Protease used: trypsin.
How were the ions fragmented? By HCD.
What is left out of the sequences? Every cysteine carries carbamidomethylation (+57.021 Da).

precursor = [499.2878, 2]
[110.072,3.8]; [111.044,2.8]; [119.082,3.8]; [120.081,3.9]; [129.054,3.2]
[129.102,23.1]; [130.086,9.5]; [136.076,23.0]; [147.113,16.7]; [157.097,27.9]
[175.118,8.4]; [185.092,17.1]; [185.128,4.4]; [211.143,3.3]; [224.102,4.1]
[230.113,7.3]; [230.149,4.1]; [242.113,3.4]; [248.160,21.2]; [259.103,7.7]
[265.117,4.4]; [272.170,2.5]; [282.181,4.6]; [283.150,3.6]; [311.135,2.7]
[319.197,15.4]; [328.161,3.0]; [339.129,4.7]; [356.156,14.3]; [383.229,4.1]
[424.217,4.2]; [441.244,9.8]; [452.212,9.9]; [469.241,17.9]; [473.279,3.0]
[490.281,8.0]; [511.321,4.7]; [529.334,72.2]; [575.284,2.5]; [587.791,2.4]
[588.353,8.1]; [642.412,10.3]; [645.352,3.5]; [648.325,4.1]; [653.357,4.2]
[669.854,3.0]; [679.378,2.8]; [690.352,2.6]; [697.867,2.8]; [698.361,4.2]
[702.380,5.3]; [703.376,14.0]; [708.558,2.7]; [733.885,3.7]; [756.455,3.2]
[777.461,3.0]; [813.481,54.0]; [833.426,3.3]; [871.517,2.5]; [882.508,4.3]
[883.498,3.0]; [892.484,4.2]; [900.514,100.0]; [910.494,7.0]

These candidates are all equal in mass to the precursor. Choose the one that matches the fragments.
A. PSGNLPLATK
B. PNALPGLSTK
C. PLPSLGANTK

The answer is PSGNLPLATK, option A. The b and y ions that match come to 13 for A, 3 for B and 4 for C.

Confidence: high
Fragment ions: y1 = 147.113, y2 = 248.160, y3 = 319.197, y5 = 529.334, y6 = 642.412, y7 = 756.455, y8 = 813.481, y9 = 900.514, b2 = 185.092, b3 = 242.113, b4 = 356.156, b5 = 469.241, b7 = 679.378, y1-H2O = 129.102, y1-NH3 = 130.086, y2-H2O = 230.149, y5-H2O = 511.321, y9-H2O = 882.508, b3-H2O = 224.102, b4-NH3 = 339.129, b5-NH3 = 452.212, a2 = 157.097, a4 = 328.161, a5 = 441.244, precursor-H2O++ = 490.281, LA internal = 185.128, LP internal = 211.143, SGN internal = 259.103, PLA internal = 282.181, PLAT internal = 383.229